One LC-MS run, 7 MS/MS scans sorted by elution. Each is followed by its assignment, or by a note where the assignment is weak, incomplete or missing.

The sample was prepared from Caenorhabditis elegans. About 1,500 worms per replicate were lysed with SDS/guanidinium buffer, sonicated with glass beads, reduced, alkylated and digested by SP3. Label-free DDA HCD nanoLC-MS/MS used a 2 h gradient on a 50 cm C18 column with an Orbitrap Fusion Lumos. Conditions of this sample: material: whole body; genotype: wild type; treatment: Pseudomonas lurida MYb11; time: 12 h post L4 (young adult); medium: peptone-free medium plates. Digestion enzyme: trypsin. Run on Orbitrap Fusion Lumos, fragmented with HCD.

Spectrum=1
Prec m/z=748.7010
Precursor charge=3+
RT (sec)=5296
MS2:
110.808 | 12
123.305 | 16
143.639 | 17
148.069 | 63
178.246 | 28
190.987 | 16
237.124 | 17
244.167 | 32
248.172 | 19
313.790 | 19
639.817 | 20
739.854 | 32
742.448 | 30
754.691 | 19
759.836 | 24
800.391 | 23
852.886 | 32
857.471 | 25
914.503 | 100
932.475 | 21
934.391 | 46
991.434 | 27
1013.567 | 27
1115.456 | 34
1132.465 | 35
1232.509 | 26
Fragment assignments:
- 244.167: y2
- 742.448: y8
- 857.471: y9
- 914.503: y10
- 1013.567: y11
- 1115.456: b10-NH3
- 1132.465: b10
Rank 1: SKTDDEEEPTVVGN[Deamidated]GTIVGAPK
Estimated confidence: good, 90%
Other contenders: none in contention
Formula: C94H154N24O39; Precursor error: +0.3 ppm

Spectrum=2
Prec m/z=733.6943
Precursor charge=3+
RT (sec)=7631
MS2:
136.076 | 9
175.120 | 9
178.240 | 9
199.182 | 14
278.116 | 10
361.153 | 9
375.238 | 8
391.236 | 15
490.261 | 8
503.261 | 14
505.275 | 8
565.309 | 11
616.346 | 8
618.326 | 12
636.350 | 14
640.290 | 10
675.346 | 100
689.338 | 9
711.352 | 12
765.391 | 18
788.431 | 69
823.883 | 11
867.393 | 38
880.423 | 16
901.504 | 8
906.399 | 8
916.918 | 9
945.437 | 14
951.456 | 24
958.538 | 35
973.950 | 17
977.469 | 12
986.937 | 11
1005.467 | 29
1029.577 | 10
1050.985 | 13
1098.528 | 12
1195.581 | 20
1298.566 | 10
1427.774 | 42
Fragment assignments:
- 136.076: immonium Y
- 175.120: y1
- 278.116: b2
- 361.153: b3-H2O
- 375.238: y3
- 490.261: y4
- 618.326: y5
- 675.346: y6
- 788.431: y7
- 901.504: y8
- 958.538: y9
- 1029.577: y10
- 1298.566: b13
Rank 1: SW[Trp->Kynurenin]TIQYGSGDAAGILGQDTVR
Estimated confidence: good, 85%
Other contenders: none in contention
Formula: C94H147N27O34; Precursor error: +0.3 ppm

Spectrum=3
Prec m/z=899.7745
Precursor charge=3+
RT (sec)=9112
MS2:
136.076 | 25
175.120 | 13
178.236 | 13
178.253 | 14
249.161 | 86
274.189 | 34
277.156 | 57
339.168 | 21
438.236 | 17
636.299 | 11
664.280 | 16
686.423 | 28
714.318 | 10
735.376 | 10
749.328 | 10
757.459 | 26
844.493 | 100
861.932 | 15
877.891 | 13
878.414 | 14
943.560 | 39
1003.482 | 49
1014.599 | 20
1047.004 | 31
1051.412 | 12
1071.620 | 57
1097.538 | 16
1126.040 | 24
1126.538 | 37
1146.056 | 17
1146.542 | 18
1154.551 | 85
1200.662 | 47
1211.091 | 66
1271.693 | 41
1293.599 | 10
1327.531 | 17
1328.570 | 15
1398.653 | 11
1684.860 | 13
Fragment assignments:
- 136.076: immonium Y
- 175.120: y1
- 249.161: a2
- 274.189: y2
- 277.156: b2
- 686.423: y6
- 757.459: y7
- 844.493: y8
- 943.560: y9
- 1003.482: y20^2
- 1014.599: y10
- 1047.004: y21^2
- 1071.620: y11
- 1097.538: y22^2
- 1126.040: y23^2
- 1126.538: y23^2 13C
- 1154.551: y24^2
- 1200.662: y12
- 1211.091: y25^2
- 1271.693: y13
Rank 1: IYLGGTSPADAENVAEGAVSAGLLEVR, carrying a potassium ion in place of a proton (+37.956 Da) at an undetermined site
Estimated confidence: good, 90%
Other contenders: none in contention

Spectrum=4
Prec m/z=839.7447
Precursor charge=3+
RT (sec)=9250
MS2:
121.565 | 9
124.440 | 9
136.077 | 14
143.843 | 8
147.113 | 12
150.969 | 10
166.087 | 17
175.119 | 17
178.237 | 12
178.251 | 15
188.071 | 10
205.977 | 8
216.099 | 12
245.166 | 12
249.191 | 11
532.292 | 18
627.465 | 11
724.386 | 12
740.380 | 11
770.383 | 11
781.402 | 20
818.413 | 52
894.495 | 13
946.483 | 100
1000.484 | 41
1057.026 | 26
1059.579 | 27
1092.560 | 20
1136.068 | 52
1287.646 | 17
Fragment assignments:
- 136.077: immonium Y
- 175.119: y1
- 216.099: int. GGT
- 818.413: precursor-CH4SO^3
- 946.483: y9
- 1000.484: y18^2
- 1057.026: y19^2
- 1059.579: y10
- 1092.560: y20^2
- 1136.068: y21^2
Rank 1: VM[Oxidation]SALGEYLNVNILPC[Carbamidomethyl]IGGTSVR with a calcium ion in place of two protons (+37.947 Da); the site is not settled
Estimated confidence: tentative, 40%
Other contenders: none in contention

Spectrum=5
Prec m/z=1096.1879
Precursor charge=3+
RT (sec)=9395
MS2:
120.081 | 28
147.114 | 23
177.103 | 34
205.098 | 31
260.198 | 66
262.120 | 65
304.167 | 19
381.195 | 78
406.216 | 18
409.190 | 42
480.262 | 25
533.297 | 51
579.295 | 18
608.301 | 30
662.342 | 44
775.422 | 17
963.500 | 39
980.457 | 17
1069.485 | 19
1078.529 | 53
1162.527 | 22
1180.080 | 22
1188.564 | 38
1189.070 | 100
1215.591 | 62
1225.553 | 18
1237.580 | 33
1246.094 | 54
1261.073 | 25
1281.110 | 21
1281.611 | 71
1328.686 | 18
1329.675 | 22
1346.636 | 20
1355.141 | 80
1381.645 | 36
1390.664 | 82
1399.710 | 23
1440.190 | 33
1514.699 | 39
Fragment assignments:
- 120.081: immonium F
- 147.114: y1
- 177.103: a2
- 205.098: b2
- 260.198: y2
- 262.120: b3
- 304.167: int. GFV
- 381.195: a4
- 409.190: b4
- 533.297: y5
- 579.295: b6
- 608.301: y11^2
- 662.342: y6
- 775.422: y7
- 963.500: y9
- 1078.529: y10
- 1162.527: b22^2
- 1188.564: y22^2
- 1189.070: y22^2 13C
- 1215.591: y11
- 1281.110: y24^2
- 1328.686: y12
- 1381.645: y26-NH3^2
- 1399.710: y13
Rank 1: GFGFVAFANPEEAETAVQALHDSTIEGTDLK with a sodium ion in place of a proton (+21.982 Da) (unlocalised)
Estimated confidence: good, 90%
Other contenders: none in contention

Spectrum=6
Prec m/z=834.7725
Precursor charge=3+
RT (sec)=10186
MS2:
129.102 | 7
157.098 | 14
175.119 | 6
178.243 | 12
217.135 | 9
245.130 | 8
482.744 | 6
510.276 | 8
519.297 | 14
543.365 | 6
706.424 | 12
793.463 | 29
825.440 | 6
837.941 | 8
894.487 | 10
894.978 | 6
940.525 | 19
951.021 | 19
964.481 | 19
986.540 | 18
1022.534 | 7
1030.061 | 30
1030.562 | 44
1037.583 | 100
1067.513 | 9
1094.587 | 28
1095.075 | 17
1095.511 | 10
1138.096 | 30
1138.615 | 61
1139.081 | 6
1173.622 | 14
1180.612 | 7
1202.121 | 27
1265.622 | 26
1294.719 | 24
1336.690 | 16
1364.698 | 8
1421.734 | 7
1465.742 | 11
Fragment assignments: none
Rank 1: unknown

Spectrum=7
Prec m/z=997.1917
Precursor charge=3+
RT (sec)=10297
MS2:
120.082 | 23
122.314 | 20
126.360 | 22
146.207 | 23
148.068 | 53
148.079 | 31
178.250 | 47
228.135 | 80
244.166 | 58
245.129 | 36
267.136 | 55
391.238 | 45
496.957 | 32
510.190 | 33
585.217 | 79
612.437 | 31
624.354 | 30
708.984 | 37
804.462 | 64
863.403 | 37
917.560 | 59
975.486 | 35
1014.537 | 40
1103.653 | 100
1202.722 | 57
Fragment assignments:
- 120.082: immonium F
- 228.135: b2
- 244.166: y2
- 245.129: int. FP
- 391.238: y3
- 804.462: y8
- 917.560: y9
- 1014.537: b10
- 1103.653: y11
- 1202.722: y12
Rank 1: VQYPGVAEGIDSDIDNLVSVLSVGGIFPK picked at isotope +1
Estimated confidence: good, 90%
Other contenders: none in contention
Formula: C135H214N32O44